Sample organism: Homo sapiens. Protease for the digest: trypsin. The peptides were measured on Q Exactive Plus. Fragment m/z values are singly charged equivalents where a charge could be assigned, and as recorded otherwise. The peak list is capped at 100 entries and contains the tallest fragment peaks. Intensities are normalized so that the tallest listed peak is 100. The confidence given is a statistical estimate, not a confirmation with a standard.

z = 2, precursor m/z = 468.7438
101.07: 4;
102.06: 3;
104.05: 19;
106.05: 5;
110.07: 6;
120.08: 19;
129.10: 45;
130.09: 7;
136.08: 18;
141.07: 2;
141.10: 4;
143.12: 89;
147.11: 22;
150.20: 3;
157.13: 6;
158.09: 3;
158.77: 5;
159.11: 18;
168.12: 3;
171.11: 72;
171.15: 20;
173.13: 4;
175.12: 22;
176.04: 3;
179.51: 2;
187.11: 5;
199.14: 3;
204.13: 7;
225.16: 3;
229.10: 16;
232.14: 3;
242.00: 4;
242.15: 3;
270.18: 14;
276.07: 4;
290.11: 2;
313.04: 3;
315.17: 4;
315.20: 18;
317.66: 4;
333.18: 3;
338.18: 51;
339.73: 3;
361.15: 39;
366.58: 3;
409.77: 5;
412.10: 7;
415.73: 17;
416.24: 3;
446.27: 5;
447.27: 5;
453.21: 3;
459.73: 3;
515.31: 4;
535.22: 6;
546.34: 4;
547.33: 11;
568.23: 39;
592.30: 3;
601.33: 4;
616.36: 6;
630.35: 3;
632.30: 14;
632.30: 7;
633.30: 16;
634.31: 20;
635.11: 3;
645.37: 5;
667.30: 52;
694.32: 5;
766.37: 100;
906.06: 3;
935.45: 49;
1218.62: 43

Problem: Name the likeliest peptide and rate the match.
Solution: AVVVDDYR
ID confidence: very high, 99%
Alternatives: -

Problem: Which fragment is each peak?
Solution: 136.08 (imm(Y)) | 143.12 (a2) | 158.09 (y1-NH3) | 171.11 (b2) | 171.15 (internal-VV-CO) | 175.12 (y1) | 199.14 (internal-VV) | 270.18 (b3) | 338.18 (y2) | 453.21 (y3) | 568.23 (y4) | 667.30 (y5) | 766.37 (y6)